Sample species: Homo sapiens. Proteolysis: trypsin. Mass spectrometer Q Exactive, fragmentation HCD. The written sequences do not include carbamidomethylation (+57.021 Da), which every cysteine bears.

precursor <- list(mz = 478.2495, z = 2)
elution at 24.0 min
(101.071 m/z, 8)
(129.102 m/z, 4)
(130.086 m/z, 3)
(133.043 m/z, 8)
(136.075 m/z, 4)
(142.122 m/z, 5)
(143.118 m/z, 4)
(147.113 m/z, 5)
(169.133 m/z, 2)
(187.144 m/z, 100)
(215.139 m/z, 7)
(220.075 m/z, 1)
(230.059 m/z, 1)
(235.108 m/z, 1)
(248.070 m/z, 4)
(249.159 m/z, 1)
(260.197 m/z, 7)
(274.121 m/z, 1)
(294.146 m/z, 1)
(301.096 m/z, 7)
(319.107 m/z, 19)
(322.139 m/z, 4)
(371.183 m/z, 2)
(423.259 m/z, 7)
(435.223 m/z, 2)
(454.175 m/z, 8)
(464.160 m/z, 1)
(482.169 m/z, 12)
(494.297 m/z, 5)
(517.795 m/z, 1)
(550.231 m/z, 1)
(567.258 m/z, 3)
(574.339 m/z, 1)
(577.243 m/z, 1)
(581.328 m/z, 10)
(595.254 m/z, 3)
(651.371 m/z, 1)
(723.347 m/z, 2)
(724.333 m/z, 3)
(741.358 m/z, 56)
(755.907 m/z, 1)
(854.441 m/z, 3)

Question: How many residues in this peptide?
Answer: The peptide has 8 residues.

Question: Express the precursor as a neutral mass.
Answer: Neutral mass: 954.484 Da; formula: (m/z − 1.00728) × 2.

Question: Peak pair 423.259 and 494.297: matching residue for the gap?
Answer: The difference is 71.038, which corresponds to alanine (A), residue mass 71.037.

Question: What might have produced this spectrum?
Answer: TICSAYLK
Chance of being right: 0.99

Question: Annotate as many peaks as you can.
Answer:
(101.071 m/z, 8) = unknown
(129.102 m/z, 4) = y1-H2O
(130.086 m/z, 3) = y1-NH3
(133.043 m/z, 8) = imm(C(cam))
(136.075 m/z, 4) = imm(Y)
(142.122 m/z, 5) = unknown
(143.118 m/z, 4) = unknown
(147.113 m/z, 5) = y1
(169.133 m/z, 2) = unknown
(187.144 m/z, 100) = a2
(215.139 m/z, 7) = b2
(220.075 m/z, 1) = internal CS-CO
(230.059 m/z, 1) = internal CS-H2O
(235.108 m/z, 1) = internal AY
(248.070 m/z, 4) = internal CS
(249.159 m/z, 1) = unknown
(260.197 m/z, 7) = y2
(274.121 m/z, 1) = internal IC
(294.146 m/z, 1) = unknown
(301.096 m/z, 7) = internal CSA-H2O
(319.107 m/z, 19) = internal CSA
(322.139 m/z, 4) = internal SAY
(371.183 m/z, 2) = y6++
(423.259 m/z, 7) = y3
(435.223 m/z, 2) = internal SAYL
(454.175 m/z, 8) = unknown
(464.160 m/z, 1) = unknown
(482.169 m/z, 12) = internal CSAY
(494.297 m/z, 5) = y4
(517.795 m/z, 1) = unknown
(550.231 m/z, 1) = unknown
(567.258 m/z, 3) = unknown
(574.339 m/z, 1) = unknown
(577.243 m/z, 1) = unknown
(581.328 m/z, 10) = y5
(595.254 m/z, 3) = unknown
(651.371 m/z, 1) = unknown
(723.347 m/z, 2) = y6-H2O
(724.333 m/z, 3) = y6-NH3
(741.358 m/z, 56) = y6
(755.907 m/z, 1) = unknown
(854.441 m/z, 3) = y7

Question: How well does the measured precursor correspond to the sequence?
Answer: Using the theoretical m/z of 478.2495, one obtains an error of 0.0 ppm.

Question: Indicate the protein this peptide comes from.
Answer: Titin (TTN, Q8WZ42), residues 3584 to 3591.

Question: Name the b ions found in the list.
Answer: b2.

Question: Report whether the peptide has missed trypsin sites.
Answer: The peptide contains none.